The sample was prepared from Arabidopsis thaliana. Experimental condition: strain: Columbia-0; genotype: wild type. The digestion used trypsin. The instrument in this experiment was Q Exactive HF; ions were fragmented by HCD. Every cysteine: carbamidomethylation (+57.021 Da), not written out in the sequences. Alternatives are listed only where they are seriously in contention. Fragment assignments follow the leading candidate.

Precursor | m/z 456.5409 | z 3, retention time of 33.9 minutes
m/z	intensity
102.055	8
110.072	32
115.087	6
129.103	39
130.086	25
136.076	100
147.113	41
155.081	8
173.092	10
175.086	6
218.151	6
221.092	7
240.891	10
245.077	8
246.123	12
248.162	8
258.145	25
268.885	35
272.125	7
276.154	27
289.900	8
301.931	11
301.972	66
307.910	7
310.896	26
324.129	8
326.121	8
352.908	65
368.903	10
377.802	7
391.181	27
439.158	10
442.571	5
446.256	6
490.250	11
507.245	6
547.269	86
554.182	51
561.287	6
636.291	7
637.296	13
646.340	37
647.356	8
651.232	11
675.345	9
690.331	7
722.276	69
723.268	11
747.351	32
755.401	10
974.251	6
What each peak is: 147.113 is y(1) +K, 276.154 is y(2) +E, 391.181 is y(3) +D, 490.250 is y(4) +V, 547.269 is y(5) +G, 646.340 is y(6) +V, 439.158 is b(4), 554.182 is b(5) +D, 651.232 is b(6) +P, 326.121 is b(6)(2+), 722.276 is b(7) +A, 129.103 is y(1)-H2O, 130.086 is y(1)-NH3, 258.145 is y(2)-H2O, 245.077 is internal DE, 272.125 is internal GVD, 324.129 is internal DHA, 102.055 is immonium E, 110.072 is immonium H
Candidate peptides:
1. N[Deamidated]DHADPAVGVDEK, probability 0.95
Chemical formula: C56H86N16O24 | Theoretical neutral mass: 1366.6001 Da | Precursor error: +0.6 ppm | Matched intensity: 50% | Backbone bonds with an ion: 9 of 12 | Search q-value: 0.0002 | Neutral mass: 1366.601 Da | Order taken from the database: N1-A4